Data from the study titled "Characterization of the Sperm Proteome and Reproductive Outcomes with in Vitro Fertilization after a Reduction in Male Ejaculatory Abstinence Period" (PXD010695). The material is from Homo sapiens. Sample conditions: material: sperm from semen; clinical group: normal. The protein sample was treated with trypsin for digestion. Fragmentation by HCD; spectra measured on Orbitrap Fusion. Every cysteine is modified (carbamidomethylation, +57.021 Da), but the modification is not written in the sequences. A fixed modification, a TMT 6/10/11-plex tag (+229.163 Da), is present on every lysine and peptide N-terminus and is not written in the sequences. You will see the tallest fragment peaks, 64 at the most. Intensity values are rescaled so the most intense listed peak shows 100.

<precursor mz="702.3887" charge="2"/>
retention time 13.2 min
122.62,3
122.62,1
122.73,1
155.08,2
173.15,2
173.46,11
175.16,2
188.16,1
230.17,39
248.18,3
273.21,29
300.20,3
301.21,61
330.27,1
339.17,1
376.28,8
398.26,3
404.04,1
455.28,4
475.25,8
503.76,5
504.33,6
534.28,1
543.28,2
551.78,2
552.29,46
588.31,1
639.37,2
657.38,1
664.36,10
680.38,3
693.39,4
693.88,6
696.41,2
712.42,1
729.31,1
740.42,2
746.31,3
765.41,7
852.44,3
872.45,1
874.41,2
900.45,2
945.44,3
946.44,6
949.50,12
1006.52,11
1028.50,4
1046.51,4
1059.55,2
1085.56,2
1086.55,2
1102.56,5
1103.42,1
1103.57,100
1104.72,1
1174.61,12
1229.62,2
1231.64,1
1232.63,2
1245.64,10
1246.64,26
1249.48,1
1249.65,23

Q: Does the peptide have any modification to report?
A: No, none to report.

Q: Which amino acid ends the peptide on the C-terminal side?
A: Lysine (K).

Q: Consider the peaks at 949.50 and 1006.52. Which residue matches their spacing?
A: gap=57.02; residue=glycine (G); residue mass=57.02

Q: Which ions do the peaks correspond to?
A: 376.28: y1 +K, 504.33: y2 +Q, 664.36: y3 +C, 765.41: y4 +T, 852.44: y5 +S, 949.50: y6 +P, 475.25: y6²⁺, 1006.52: y7 +G, 503.76: y7²⁺, 1103.57: y8 +P, 552.29: y8²⁺, 301.21: b1 +A, 398.26: b2 +P, 455.28: b3 +G, 639.37: b5 +PS, 740.42: b6 +T, 900.45: b7 +C, 1028.50: b8 +Q, 1085.56: y8-H2O, 1086.55: y8-NH3, 543.28: y8-H2O²⁺, 273.21: a1, 712.42: a6, 872.45: a7, 693.39: precursor-H2O²⁺, 693.88: precursor-NH3²⁺, 155.08: int PG, 339.17: int PGPS, 230.17: cleaved tag

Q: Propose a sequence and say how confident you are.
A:
- APGPSTCQK, probability 99%

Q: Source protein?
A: A-kinase anchor protein 4 (AKAP4, Q5JQC9), residues 606 to 614.

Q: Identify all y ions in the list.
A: y1, y2, y3, y4, y5, y6, y7 and y8.

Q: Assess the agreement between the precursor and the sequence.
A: The calculated value is m/z 702.3895, and the resulting error is -1.1 ppm.

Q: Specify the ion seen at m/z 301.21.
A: At m/z 301.21 the ion is b1, which denotes the first residue (A), charge 1+.